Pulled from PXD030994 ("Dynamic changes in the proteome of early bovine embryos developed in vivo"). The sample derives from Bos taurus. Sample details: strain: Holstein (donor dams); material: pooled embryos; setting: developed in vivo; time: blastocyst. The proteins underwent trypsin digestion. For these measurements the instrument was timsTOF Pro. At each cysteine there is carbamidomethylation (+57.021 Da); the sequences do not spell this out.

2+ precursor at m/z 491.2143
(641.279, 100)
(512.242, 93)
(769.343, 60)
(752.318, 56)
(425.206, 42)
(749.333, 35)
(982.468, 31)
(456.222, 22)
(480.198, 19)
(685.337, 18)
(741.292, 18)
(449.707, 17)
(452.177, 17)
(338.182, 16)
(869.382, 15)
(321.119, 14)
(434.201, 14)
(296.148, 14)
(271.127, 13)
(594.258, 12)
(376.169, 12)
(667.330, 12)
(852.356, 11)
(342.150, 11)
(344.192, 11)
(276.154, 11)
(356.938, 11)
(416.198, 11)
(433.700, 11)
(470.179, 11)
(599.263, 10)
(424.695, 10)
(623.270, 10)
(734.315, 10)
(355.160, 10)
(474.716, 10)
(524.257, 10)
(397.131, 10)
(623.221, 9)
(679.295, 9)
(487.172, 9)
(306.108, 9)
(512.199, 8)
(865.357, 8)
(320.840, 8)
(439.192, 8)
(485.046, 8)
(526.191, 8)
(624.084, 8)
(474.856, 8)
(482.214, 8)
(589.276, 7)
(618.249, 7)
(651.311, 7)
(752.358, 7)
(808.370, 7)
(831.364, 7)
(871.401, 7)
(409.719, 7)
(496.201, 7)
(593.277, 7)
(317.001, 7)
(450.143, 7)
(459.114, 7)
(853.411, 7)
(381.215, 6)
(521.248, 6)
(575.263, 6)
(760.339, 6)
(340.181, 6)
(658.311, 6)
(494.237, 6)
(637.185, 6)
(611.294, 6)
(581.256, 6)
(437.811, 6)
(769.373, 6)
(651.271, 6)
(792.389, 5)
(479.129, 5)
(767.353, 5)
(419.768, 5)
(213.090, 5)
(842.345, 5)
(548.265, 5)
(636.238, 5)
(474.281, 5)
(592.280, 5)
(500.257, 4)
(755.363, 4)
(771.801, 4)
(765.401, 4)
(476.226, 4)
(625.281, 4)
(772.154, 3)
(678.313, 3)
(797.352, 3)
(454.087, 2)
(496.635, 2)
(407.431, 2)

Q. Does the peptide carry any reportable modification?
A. No, none.

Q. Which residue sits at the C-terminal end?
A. Arginine (R)

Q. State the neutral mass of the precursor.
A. The calculation (m/z − 1.00728) × 2 returns 980.414 Da.

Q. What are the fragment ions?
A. 213.090 = b2, 338.182 = y2, 355.160 = internal PQE, 376.169 = y6-H2O++, 424.695 = y7-H2O++, 425.206 = y3, 433.700 = y7++, 452.177 = b4-H2O, 470.179 = b4, 482.214 = precursor-H2O++, 494.237 = y4-H2O, 512.242 = y4, 623.270 = y5-H2O, 641.279 = y5, 752.318 = y6-NH3, 769.343 = y6

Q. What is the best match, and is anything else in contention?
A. DPQESSYR (confidence 0.99)

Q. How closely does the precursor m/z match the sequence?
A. The mass error is -6.0 ppm, as the calculated m/z is 491.2172.